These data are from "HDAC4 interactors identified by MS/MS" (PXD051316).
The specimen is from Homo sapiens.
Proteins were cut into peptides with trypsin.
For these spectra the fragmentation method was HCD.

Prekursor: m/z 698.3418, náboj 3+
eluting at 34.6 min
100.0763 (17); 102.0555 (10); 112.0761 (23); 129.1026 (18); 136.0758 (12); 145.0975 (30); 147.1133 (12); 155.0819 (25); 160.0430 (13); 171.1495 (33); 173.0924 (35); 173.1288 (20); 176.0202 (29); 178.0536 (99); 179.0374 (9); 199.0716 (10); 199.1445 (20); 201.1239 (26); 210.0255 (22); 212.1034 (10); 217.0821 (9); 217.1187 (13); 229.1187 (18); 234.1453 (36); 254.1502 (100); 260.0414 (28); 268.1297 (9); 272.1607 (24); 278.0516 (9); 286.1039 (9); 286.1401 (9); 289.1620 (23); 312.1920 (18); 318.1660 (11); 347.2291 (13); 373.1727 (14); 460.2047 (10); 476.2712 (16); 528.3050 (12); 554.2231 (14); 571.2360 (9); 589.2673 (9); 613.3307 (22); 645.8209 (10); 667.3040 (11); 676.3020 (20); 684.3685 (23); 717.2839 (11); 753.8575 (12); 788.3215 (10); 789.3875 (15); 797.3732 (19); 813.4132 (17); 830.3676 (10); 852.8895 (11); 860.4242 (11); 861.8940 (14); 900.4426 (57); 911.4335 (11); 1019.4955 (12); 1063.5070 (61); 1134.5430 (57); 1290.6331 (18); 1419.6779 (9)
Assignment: ATVVESSEK[Formyl]AYSEAHEISK
Estimated confidence: very likely, 90%
PTMs: formylation on K9
Bond coverage: 17 of 18
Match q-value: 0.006
Observed mass: 2092.004 Da
Residues the ladder does not order: A1-T2
Peak identities:
100.0763 (17) unassigned; 102.0555 (10) imm E; 112.0761 (23) unassigned; 129.1026 (18) y(1)-H2O; 136.0758 (12) imm Y; 145.0975 (30) a(2); 147.1133 (12) y(1); 155.0819 (25) b(2)-H2O; 160.0430 (13) unassigned; 171.1495 (33) internal-VV-CO; 173.0924 (35) b(2); 173.1288 (20) internal-TV-CO; 176.0202 (29) unassigned; 178.0536 (99) unassigned; 179.0374 (9) unassigned; 199.0716 (10) internal-ES-H2O; 199.1445 (20) internal-VV; 201.1239 (26) internal-TV; 210.0255 (22) unassigned; 212.1034 (10) unassigned; 217.0821 (9) internal-ES; 217.1187 (13) y(2)-NH3; 229.1187 (18) internal-VE; 234.1453 (36) y(2); 254.1502 (100) b(3)-H2O; 260.0414 (28) unassigned; 268.1297 (9) internal-EK[Formyl]-H2O; 272.1607 (24) b(3); 278.0516 (9) unassigned; 286.1039 (9) unassigned; 286.1401 (9) internal-EK[Formyl]; 289.1620 (23) unassigned; 312.1920 (18) unassigned; 318.1660 (11) unassigned; 347.2291 (13) y(3); 373.1727 (14) internal-SEK[Formyl]; 460.2047 (10) internal-SSEK[Formyl]; 476.2712 (16) y(4); 528.3050 (12) unassigned; 554.2231 (14) unassigned; 571.2360 (9) unassigned; 589.2673 (9) unassigned; 613.3307 (22) y(5); 645.8209 (10) y(11)²⁺; 667.3040 (11) unassigned; 676.3020 (20) unassigned; 684.3685 (23) y(6); 717.2839 (11) unassigned; 753.8575 (12) y(13)²⁺; 788.3215 (10) unassigned; 789.3875 (15) unassigned; 797.3732 (19) y(14)²⁺; 813.4132 (17) y(7); 830.3676 (10) unassigned; 852.8895 (11) y(15)-H2O²⁺; 860.4242 (11) unassigned; 861.8940 (14) y(15)²⁺; 900.4426 (57) y(8); 911.4335 (11) y(16)²⁺; 1019.4955 (12) unassigned; 1063.5070 (61) y(9); 1134.5430 (57) y(10); 1290.6331 (18) y(11); 1419.6779 (9) y(12)